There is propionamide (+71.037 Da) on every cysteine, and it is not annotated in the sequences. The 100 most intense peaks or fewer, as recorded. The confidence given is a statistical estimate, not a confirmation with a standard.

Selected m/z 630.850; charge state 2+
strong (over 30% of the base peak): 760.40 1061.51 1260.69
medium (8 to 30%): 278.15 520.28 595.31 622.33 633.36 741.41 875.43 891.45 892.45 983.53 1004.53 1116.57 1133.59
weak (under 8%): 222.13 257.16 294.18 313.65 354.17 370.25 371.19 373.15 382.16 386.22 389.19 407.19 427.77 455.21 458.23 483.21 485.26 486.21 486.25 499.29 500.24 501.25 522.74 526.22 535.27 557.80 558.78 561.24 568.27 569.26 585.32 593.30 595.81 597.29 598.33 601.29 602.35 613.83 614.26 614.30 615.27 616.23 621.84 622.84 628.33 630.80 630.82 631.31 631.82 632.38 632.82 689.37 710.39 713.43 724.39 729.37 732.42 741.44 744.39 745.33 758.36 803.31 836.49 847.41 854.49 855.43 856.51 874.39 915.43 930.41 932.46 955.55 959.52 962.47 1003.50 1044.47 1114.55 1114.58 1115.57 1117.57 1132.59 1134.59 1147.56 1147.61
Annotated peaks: 278.15 y2 +MK, 407.19 y3 +E, 520.28 y4 +L, 633.36 y5 +I, 891.45 y7 +EE, 1004.53 y8 +L, 1132.59 y9 +Q, 257.16 b2 +KQ, 370.25 b3 +L, 499.29 b4 +E, 628.33 b5 +E, 741.41 b6 +I, 854.49 b7 +L, 983.53 b8 +E, 1114.58 b9 +M, 557.80 b9++, 389.19 y3-H2O, 744.39 y6-H2O, 1115.57 y9-NH3, 724.39 b6-NH3, 836.49 b7-H2O, 955.55 a8, 621.84 p-H2O++, 622.33 p-NH3++, 1260.69 p, 371.19 QLE internal, 485.26 LEEI internal, 500.24 QLEE internal, 1133.59 y9 isotope, 1134.59 y9 2nd isotope
ID: KQLEEILEMK, 99%
Elemental formula: C55H97N13O18S
Monoisotopic mass: 1259.6795 Da
Share of listed intensity explained: 48%
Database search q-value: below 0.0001
Source protein: ERC protein 2 (ERC2, O15083)
Protein positions: 846-855
Protein's organism: Homo sapiens

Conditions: Sample from Homo sapiens. Sample conditions: material: cerebral cortex; clinical group: chronic traumatic encephalopathy; extract: sarkosyl-insoluble fraction. Proteins were proteolysed with trypsin. Spectrometer: timsTOF Pro.